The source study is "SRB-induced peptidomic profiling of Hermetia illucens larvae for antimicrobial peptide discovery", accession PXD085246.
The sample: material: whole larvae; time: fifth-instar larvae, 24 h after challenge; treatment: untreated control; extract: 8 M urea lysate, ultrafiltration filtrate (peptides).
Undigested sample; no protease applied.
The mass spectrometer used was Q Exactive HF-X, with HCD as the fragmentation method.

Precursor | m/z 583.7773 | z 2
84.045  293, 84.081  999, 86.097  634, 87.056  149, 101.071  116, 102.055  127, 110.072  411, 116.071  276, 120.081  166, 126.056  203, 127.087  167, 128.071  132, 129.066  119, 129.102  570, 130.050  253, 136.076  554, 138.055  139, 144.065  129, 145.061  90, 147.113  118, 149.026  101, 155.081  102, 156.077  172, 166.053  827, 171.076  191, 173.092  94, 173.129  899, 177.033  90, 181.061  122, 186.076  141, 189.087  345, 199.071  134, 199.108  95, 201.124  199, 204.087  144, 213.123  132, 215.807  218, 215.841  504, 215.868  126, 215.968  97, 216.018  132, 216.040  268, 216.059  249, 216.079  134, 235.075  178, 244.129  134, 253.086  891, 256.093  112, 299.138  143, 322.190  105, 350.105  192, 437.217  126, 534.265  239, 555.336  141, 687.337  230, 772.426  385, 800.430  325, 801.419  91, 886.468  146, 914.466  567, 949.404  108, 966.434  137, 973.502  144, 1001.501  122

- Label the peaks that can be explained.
  Imm-E-H2O 84.045 | Imm-L/I 86.097 | Imm-N 87.056 | Imm-E 102.055 | y1 166.053 | a2 173.129 | y2-CH4SO 189.087 | b2 201.124 | y2-H2O 235.075 | y2 253.086 | y3-NH3 350.105 | b6 687.337 | b7 800.430 | b8 914.466 | y8-NH3 949.404 | y8 966.434 | a9 973.502 | b9 1001.501

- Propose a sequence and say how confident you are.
  SLSRENLNSM(ox) (99%)

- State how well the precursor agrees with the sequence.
  The calculated m/z equals 583.7771; accordingly, the error equals +0.3 ppm.

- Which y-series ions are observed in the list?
  y1, y2 and y8.